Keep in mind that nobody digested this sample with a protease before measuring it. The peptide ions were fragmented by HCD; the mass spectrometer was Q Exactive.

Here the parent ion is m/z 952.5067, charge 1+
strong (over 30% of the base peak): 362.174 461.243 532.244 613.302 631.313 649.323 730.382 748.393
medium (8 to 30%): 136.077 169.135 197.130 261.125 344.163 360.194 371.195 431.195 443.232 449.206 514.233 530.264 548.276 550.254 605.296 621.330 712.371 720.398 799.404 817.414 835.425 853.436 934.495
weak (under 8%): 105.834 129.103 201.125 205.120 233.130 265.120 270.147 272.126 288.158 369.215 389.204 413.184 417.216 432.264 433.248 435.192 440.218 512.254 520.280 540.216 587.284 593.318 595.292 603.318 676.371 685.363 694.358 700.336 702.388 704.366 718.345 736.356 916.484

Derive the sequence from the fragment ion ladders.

Precursor at m/z 952.5067 and 1+, hence neutral mass 951.499 Da.

y series, C-terminal residue first, counted from water plus a proton (19.018):
y2 205.120: +186.102 = a gap that could be S + V
y? 593.318: +388.198 = an unassigned stretch
y? 853.436: +260.118 = a gap that could be L/I + M(+15.99), or P + Y
The whole peptide (MH+) lies 99.07 above the last y ion, matching V

b fragments, read from the N-terminus, starting with one proton (1.007):
b2 197.130: +196.123 = a gap that could be P + V
b3 360.194: +163.064 = Y
b4 461.243: +101.049 = T
b5 548.276: +87.033 = S
b6 649.323: +101.047 = T
b7 748.393: +99.070 = V
b8 835.425: +87.032 = S
Step from the last b ion to MH+ less water: 99.07 = V

Across the two ladders, b 197.130 to the complement of y 853.436: 97.05 = P

With a calculated mass of 951.491 Da, VPYTSTVSV is the matched peptide.

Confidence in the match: 0.95
Peak assignments: 136.077 Imm-Y | 169.135 a2+ | 197.130 b2+ | 201.125 TV internal | 205.120 y2+ | 233.130 PY-CO internal | 261.125 PY internal | 265.120 YT internal | 270.147 STV-H2O internal | 288.158 STV internal | 344.163 PYT-H2O internal | 360.194 b3+ | 362.174 PYT internal | 389.204 TSTV internal | 433.248 a4+ | 443.232 b4-H2O+ | 449.206 PYTS internal | 461.243 b4+ | 520.280 a5+ | 530.264 b5-H2O+ | 548.276 b5+ | 550.254 PYTST internal | 593.318 y6+ | 621.330 a6+ | 631.313 b6-H2O+ | 649.323 b6+ | 720.398 a7+ | 730.382 b7-H2O+ | 748.393 b7+ | 817.414 b8-H2O+ | 835.425 b8+ | 853.436 y8+ | 934.495 precursor-H2O+